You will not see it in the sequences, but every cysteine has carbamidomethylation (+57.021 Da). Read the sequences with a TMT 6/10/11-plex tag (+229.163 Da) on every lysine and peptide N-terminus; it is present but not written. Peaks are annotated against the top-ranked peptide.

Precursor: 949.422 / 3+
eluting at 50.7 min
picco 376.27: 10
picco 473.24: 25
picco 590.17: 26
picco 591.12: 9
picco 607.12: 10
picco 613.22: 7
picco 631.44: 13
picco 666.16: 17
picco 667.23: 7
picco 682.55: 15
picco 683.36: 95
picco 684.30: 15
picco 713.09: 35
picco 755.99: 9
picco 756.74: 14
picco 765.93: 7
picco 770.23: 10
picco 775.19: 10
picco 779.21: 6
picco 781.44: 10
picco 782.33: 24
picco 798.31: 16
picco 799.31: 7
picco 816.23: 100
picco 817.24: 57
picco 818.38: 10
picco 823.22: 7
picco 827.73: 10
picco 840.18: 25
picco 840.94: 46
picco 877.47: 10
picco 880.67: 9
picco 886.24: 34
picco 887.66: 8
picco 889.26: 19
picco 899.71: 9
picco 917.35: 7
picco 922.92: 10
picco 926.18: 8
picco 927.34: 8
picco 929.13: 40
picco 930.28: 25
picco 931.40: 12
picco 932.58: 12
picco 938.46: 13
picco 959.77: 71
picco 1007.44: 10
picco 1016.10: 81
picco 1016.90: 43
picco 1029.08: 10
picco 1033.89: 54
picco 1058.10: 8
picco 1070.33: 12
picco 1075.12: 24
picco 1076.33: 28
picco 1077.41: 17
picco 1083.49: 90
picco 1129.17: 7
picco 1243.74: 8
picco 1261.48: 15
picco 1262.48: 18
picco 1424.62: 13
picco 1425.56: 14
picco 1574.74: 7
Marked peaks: 590.17: y6, 816.23: y8, 929.13: y9, 1076.33: y10, 889.26: b6, 1261.48: b9, 1424.62: b10, 756.74: b11^2, 886.24: b13^2, 959.77: b14^2, 1016.10: b15^2, 1129.17: b17^2, 1262.48: b20-18^2, 591.12: y6+i, 817.24: y8+i, 930.28: y9+i, 1077.41: y10+i, 1425.56: b10+i
Putative peptide: VDSDDQWGEYSCVFLPEPMGTAN - highly likely
Calculated monoisotopic mass: 2845.2414 Da | Protein match: Basigin (BSG, P35613) | Neutral mass: 2845.244 Da | Cleavage: one end was not made by the enzyme

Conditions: Derived from Homo sapiens. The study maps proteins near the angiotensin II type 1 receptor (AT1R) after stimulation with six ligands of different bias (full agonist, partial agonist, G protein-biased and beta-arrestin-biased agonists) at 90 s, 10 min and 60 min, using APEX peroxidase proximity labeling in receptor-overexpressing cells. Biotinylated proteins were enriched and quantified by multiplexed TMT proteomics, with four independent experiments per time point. The sample: material: cells (streptavidin-enriched proximity-labeled proteins); genotype: doxycycline-inducible AT1R-APEX overexpression; extract: biotin-streptavidin enrichment; method: TMT multiplexed labeling, Orbitrap. Protease used: trypsin. MS2 fragmentation method: CID. Fragment tolerance: 0.5 m/z.